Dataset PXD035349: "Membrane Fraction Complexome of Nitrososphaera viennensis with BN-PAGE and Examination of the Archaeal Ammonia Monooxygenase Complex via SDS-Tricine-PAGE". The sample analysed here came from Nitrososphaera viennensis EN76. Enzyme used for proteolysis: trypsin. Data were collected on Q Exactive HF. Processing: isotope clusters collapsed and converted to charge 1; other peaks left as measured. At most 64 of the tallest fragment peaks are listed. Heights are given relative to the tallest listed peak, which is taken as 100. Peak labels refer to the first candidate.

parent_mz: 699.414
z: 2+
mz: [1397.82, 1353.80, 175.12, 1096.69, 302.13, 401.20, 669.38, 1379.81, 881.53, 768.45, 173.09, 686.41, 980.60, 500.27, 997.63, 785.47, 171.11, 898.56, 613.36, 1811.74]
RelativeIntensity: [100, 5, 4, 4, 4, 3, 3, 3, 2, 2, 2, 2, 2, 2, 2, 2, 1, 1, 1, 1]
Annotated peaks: precursor = 1397.82; y1 = 175.12; y10 = 1096.69; b3 = 302.13; b4 = 401.20; y6-NH3 = 669.38; y8-NH3 = 881.53; y7-NH3 = 768.45; b2 = 173.09; y6 = 686.41; y9-NH3 = 980.60; b5 = 500.27; y9 = 997.63; y7 = 785.47; y8 = 898.56
Putative peptide: TAEVVLVGALNRR (0.99)
PTMs: none; Calculated monoisotopic mass: 1396.8150 Da; Bonds covered: 7 of 12; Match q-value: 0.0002; Protein: succinate dehydrogenase (sdhA, A0A060HMQ1); Protein positions: 507-519; Organism: Nitrososphaera viennensis; Observed mass: 1396.813 Da